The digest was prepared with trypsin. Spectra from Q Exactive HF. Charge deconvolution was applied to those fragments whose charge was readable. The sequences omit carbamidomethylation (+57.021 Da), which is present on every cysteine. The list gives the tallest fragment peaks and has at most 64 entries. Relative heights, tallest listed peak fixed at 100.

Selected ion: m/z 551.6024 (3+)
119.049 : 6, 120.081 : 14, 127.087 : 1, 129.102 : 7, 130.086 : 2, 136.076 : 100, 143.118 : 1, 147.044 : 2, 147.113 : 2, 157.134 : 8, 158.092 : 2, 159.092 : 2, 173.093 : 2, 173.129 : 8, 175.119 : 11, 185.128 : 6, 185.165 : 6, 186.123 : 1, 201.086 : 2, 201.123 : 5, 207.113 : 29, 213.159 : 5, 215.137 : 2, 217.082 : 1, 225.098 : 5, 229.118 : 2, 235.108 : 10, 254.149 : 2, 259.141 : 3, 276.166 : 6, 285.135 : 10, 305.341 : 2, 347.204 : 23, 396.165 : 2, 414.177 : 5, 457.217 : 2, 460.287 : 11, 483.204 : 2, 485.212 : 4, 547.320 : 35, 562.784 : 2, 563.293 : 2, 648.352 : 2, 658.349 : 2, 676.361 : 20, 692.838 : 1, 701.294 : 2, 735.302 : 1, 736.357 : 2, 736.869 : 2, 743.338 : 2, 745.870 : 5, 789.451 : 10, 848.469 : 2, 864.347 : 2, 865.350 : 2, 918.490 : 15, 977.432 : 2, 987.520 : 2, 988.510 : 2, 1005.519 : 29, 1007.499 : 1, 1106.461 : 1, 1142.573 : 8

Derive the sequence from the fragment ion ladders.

The 3+ precursor ion, m/z 551.6024, has neutral mass 1651.785 Da.

From the C-terminus, the y series, with water plus one proton (19.018) as its origin:
y1 175.119: +156.101 = R
y2 276.166: +101.047 = T
y3 347.204: +71.038 = A
y4 460.287: +113.083 = L/I
y5 547.320: +87.033 = S
y6 676.361: +129.041 = E
y7 789.451: +113.090 = L/I
y8 918.490: +129.039 = E
y9 1005.519: +87.029 = S
y10 1142.573: +137.054 = H
Step from the final y ion to the whole peptide (MH+): 510.22 = a stretch of undetermined residues

Starting from a proton (1.007), the b series reads from the N-terminus:
b2 235.108: +234.101 = a gap that could be A + Y, or F + S, or H + P
b? 735.302: +500.194 = a stretch of undetermined residues
b? 864.347: +129.045 = E
b? 977.432: +113.085 = L/I

Between the cleavages of b 235.108 and y 1142.573, by the precursor mass: 276.12 = a gap that could be E + F

Partial sequence: <gap 234.101><gap 276.12>HSELESLATR. Leu and Ile weigh the same, so both are written L.

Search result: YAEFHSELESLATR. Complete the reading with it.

234.101 = YA (calculated 234.100)
276.12 = EF (calculated 276.111)
The whole peptide comes to 1651.784 Da, against 1651.785 measured.

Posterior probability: 99%
Identified fragments: 120.081 = F immonium | 136.076 = Y immonium | 157.134 = internal LA-CO | 158.092 = y1-NH3+ | 173.093 = internal AT | 173.129 = internal SL-CO | 175.119 = y1+ | 185.128 = internal LA | 201.086 = internal AE | 201.123 = internal SL | 207.113 = a2+ | 217.082 = internal SE | 225.098 = internal HS | 235.108 = b2+ | 259.141 = y2-NH3+ | 276.166 = y2+ | 285.135 = internal FH | 347.204 = y3+ | 396.165 = internal EFH-H2O | 414.177 = internal EFH | 460.287 = y4+ | 485.212 = internal AEFH | 547.320 = y5+ | 562.784 = y10-H2O++ | 658.349 = y6-H2O+ | 676.361 = y6+ | 735.302 = b6+ | 736.357 = y13-H2O++ | 789.451 = y7+ | 864.347 = b7+ | 918.490 = y8+ | 977.432 = b8+ | 987.520 = y9-H2O+ | 1005.519 = y9+ | 1142.573 = y10+